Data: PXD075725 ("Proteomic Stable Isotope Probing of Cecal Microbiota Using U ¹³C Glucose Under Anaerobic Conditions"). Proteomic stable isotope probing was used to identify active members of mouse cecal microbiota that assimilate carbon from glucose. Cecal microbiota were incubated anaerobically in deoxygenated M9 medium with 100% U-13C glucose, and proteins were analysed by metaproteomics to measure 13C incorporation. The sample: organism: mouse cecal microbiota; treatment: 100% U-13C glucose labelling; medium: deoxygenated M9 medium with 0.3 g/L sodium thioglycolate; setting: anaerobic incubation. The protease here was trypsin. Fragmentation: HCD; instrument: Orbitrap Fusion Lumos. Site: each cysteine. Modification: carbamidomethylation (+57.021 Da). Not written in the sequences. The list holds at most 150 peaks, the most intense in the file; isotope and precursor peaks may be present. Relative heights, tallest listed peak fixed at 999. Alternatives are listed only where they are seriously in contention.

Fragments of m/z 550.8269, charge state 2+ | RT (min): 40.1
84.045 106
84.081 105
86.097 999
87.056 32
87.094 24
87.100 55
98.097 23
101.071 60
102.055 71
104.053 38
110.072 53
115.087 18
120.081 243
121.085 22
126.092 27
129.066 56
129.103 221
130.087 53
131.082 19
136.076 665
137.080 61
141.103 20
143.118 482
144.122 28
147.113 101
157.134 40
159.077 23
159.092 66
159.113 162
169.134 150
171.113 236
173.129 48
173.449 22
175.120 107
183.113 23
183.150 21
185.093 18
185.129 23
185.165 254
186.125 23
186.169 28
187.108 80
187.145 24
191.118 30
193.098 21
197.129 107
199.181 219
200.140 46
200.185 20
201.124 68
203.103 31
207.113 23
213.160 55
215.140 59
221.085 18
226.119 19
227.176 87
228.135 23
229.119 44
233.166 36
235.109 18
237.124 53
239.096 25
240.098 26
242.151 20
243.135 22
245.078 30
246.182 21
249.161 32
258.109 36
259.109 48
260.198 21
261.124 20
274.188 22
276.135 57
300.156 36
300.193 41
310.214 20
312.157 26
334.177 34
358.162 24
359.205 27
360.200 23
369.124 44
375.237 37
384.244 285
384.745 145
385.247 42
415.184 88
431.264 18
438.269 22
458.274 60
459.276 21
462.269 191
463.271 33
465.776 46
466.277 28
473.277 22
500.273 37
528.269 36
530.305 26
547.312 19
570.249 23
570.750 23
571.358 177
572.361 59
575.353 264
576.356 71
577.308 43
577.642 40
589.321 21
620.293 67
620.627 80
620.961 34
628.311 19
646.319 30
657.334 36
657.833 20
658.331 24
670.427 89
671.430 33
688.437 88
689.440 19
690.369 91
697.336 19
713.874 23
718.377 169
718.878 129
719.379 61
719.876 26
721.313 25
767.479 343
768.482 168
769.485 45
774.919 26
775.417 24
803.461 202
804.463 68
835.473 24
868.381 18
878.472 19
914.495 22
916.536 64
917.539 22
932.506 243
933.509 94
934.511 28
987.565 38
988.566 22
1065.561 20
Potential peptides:
#1 IGYPVLVRPS | 0.98
Modified residues: none | Chemical formula: C52H85N13O13 | Theoretical neutral mass: 1099.6390 Da | Precursor error: +0.2 ppm | Explained intensity: 39% | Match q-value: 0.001 | Peptide ends: one end was not made by the enzyme | Order not fixed by the main ion series: P9-S10
Interpreted peaks: 86.097 = immonium L/I, 87.100 = immonium L/I 13C, 136.076 = immonium Y, 137.080 = immonium Y 13C, 143.118 = a2+, 144.122 = a2+ 13C, 171.113 = b2+, 185.093 = y2-H2O+, 203.103 = y2+, 310.214 = int PVL, 334.177 = b3+, 359.205 = y3+, 375.237 = y7-H2O++, 384.244 = y7++, 384.745 = y7++ 13C, 385.247 = y7++ 13C2, 458.274 = y4+, 459.276 = y4+ 13C, 465.776 = y8++, 466.277 = y8++ 13C, 473.277 = int YPVL, 571.358 = y5+, 572.361 = y5+ 13C, 670.427 = y6+, 671.430 = y6+ 13C, 767.479 = y7+, 768.482 = y7+ 13C, 769.485 = y7+ 13C2, 987.565 = y9+, 988.566 = y9+ 13C